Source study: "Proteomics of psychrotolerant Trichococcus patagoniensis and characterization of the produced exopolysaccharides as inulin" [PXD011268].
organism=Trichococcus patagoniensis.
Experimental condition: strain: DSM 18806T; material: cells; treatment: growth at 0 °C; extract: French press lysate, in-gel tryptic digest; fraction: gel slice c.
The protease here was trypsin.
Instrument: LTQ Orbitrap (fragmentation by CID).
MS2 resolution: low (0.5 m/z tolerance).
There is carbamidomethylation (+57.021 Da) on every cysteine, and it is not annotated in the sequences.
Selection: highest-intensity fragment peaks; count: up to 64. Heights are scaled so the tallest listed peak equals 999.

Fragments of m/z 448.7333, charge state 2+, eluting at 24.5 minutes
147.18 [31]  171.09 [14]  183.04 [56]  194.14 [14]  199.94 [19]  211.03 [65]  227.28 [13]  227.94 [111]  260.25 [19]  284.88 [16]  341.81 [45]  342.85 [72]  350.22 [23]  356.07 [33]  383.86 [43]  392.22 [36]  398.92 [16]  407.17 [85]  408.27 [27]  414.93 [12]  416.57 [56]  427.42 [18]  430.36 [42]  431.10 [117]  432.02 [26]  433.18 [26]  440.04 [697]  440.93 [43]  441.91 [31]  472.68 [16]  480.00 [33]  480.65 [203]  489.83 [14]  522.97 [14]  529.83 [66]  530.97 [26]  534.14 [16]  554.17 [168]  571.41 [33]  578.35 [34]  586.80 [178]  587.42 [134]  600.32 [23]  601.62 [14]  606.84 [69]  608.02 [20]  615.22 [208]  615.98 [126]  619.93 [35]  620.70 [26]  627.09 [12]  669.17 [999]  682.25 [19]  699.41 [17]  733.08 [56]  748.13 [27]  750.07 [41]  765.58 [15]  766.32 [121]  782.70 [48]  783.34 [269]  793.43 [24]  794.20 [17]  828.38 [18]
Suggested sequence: LNDFM(+15.99)LK
Estimated confidence: confident
Formula: C40H65N9O12S | Calculated monoisotopic mass: 895.4473 Da | Mass error: +5.2 ppm | Bond coverage: 5 of 6 | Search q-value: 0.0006 | Protein match: GTPase Era (era, A0A2T5IKB9) | Position in protein: 74-80 | Species: Trichococcus patagoniensis | Neutral mass: 895.452 Da
Peaks accounted for:
147.18 [31](y1)  171.09 [14](unassigned)  183.04 [56](unassigned)  194.14 [14](unassigned)  199.94 [19](unassigned)  211.03 [65](b2-NH3)  227.28 [13](unassigned)  227.94 [111](b2)  260.25 [19](unassigned)  284.88 [16](unassigned)  341.81 [45](unassigned)  342.85 [72](unassigned)  350.22 [23](unassigned)  356.07 [33](unassigned)  383.86 [43](unassigned)  392.22 [36](y6^2)  398.92 [16](unassigned)  407.17 [85](y3)  408.27 [27](y3 13C)  414.93 [12](unassigned)  416.57 [56](unassigned)  427.42 [18](unassigned)  430.36 [42](unassigned)  431.10 [117](unassigned)  432.02 [26](unassigned)  433.18 [26](unassigned)  440.04 [697](unassigned)  440.93 [43](unassigned)  441.91 [31](unassigned)  472.68 [16](unassigned)  480.00 [33](unassigned)  480.65 [203](unassigned)  489.83 [14](unassigned)  522.97 [14](unassigned)  529.83 [66](unassigned)  530.97 [26](unassigned)  534.14 [16](unassigned)  554.17 [168](y4)  571.41 [33](unassigned)  578.35 [34](unassigned)  586.80 [178](unassigned)  587.42 [134](unassigned)  600.32 [23](unassigned)  601.62 [14](unassigned)  606.84 [69](unassigned)  608.02 [20](unassigned)  615.22 [208](unassigned)  615.98 [126](unassigned)  619.93 [35](unassigned)  620.70 [26](unassigned)  627.09 [12](unassigned)  669.17 [999](y5)  682.25 [19](unassigned)  699.41 [17](unassigned)  733.08 [56](b6-NH3)  748.13 [27](unassigned)  750.07 [41](unassigned)  765.58 [15](unassigned)  766.32 [121](y6-NH3)  782.70 [48](unassigned)  783.34 [269](y6)  793.43 [24](unassigned)  794.20 [17](unassigned)  828.38 [18](unassigned)